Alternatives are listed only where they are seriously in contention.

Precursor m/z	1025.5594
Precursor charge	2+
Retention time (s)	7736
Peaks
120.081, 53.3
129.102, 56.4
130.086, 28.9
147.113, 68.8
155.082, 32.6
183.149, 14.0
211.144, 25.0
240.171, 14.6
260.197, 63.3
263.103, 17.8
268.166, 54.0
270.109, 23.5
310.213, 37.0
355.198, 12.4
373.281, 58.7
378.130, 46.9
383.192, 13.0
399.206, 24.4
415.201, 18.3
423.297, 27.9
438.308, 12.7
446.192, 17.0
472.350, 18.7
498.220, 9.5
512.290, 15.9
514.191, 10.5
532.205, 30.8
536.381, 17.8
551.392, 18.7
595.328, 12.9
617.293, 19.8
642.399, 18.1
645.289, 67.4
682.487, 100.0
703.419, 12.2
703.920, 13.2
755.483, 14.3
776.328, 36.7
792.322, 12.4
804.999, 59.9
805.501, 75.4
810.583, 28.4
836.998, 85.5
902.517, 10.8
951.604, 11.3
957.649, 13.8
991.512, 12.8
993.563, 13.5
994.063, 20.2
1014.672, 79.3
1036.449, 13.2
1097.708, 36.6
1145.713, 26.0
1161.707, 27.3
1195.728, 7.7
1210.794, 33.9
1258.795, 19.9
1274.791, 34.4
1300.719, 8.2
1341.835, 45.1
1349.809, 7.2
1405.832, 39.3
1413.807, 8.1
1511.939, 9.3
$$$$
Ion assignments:
- 120.081: imm F
- 129.102: y1-H2O
- 130.086: y1-NH3
- 147.113: y1
- 155.082: internal PG
- 183.149: internal PL-CO
- 211.144: internal PL
- 260.197: y2
- 263.103: b2
- 268.166: internal PGL
- 270.109: internal DPG
- 310.213: internal PLV
- 373.281: y3
- 378.130: b3
- 383.192: internal DPGL
- 399.206: internal PGLM
- 423.297: internal PLVL
- 438.308: internal KPLV
- 472.350: y4
- 512.290: internal PGLML
- 514.191: b5-H2O
- 532.205: b5
- 536.381: internal PLVLL
- 617.293: a6
- 645.289: b6
- 682.487: y6
- 703.419: y12^2+
- 703.920: y12^2+ 13C
- 776.328: b7
- 804.999: y15-CH4SO^2+
- 805.501: y15-CH4SO^2+ 13C
- 810.583: y7
- 836.998: y15^2+
- 957.649: y8
- 993.563: precursor-CH4SO^2+
- 994.063: precursor-CH4SO^2+ 13C
- 1014.672: y9
- 1036.449: b9
- 1097.708: y10-CH4SO
- 1161.707: y10
- 1210.794: y11-CH4SO
- 1274.791: y11
- 1341.835: y12-CH4SO
- 1405.832: y12
- 1511.939: y14-CH4SO
Possible sequences:
#1 FDDPGLMLM[Oxidation]GFKPLVLLK | 0.75
#2 FDDPGLM[Oxidation]LMGFKPLVLLK | 0.25
Protein's organism: Homo sapiens

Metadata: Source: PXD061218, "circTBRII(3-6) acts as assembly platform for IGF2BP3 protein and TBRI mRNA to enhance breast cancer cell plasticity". Taxonomy: Homo sapiens. The sample: strain: MDA-MB-231; material: cell lysate; extract: RNA pull-down with biotinylated antisense probe, on-bead tryptic digest. Digestion was done with trypsin. How were the spectra acquired? On Orbitrap Exploris 480, using HCD.